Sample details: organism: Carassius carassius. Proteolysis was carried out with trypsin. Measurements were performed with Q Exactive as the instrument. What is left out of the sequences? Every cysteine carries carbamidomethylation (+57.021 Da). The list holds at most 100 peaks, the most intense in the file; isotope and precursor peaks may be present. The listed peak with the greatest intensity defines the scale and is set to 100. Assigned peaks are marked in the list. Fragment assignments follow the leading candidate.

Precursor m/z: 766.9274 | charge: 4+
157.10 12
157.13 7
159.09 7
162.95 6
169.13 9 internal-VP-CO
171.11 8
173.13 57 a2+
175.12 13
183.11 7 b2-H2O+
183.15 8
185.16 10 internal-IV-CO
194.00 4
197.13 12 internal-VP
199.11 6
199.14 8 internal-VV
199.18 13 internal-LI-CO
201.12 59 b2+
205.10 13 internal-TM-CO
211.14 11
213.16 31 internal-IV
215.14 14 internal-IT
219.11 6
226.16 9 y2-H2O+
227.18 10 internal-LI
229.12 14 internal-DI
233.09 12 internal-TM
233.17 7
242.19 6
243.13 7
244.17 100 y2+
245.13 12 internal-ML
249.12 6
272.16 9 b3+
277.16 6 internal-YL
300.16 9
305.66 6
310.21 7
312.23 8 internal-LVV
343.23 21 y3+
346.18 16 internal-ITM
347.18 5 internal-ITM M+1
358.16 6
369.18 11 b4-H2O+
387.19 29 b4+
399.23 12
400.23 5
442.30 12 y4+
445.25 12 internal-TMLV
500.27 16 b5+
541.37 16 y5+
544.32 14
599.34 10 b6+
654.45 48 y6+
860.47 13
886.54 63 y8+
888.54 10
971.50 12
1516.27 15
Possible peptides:
1. SLADIVKKEDFVLDSEYLITMLVVVPK	strong
Bond coverage: 11 of 26 | Precursor neutral mass: 3063.680 Da | Residues the ladder does not order: S1-L2, K7-I19, T20-M21, P26-K27